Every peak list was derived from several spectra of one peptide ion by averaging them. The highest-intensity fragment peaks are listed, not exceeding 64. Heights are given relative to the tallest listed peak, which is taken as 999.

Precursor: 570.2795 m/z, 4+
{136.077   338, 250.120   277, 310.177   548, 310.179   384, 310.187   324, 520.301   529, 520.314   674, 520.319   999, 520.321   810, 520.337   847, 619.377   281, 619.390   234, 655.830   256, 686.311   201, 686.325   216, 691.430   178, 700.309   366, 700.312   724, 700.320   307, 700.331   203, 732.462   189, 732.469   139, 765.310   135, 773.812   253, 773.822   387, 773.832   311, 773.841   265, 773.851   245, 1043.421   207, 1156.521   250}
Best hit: NYYHDNHVIQDM(ox)LVPLYK (high)
Formula: C104H152N26O30S
Theoretical neutral mass: 2277.0888 Da
Residues whose order the peaks leave open: N1-V8, Q10-D11, P15-L16, Y17-K18
Peaks accounted for:
| m/z | ion |
|---|---|
| 310.177 | y2 |
| 520.314 | y4 |
| 619.377 | y5 |
| 732.469 | y6 |
| 1043.421 | b8 |
| 1156.521 | b9 |
| 700.309 | b11++ |
| 773.822 | b12++ |
| 765.310 | b12-NH3++ |
| 250.120 | a2 |
| 136.077 | immonium Y |

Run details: The biological material was derived from Zea mays. Note that fragmentation was by CID.